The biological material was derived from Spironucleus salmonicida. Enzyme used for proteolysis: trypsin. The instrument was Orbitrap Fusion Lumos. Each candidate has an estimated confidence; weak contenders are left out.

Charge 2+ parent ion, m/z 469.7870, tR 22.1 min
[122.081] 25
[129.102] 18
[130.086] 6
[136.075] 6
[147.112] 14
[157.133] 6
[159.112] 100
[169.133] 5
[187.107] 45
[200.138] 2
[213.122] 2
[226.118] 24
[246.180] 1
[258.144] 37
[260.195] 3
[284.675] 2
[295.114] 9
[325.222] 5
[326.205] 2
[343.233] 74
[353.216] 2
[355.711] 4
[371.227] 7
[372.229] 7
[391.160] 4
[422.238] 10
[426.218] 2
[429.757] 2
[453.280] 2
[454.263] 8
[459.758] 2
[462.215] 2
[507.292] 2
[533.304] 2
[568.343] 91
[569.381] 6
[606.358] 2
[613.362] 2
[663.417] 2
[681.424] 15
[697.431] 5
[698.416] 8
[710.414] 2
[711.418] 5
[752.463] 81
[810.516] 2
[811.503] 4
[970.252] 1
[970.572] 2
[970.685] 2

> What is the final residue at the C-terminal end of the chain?
Lysine (K)

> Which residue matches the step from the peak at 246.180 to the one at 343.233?
Here the gap is 97.053, a match for proline (P) with its residue mass of 97.053.

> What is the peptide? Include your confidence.
1) SVALPQPVK - 99%

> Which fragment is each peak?
mz,ion
159.112,a2
568.343,y5
752.463,y7
343.233,y3
187.107,b2
258.144,b3
226.118,internal-PQ
129.102,y1-H2O
681.424,y6
147.112,y1
422.238,internal-PQPV
454.263,y4-NH3
371.227,b4
130.086,y1-NH3
325.222,y3-H2O
284.675,y5^2
453.280,y4-H2O
353.216,b4-H2O
326.205,y3-NH3
246.180,y2

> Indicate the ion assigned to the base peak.
The peak at m/z 159.112 is the ion a2, which here means the first 2 residues (SV), charge 1+, minus CO.

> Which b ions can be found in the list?
b2, b3 and b4.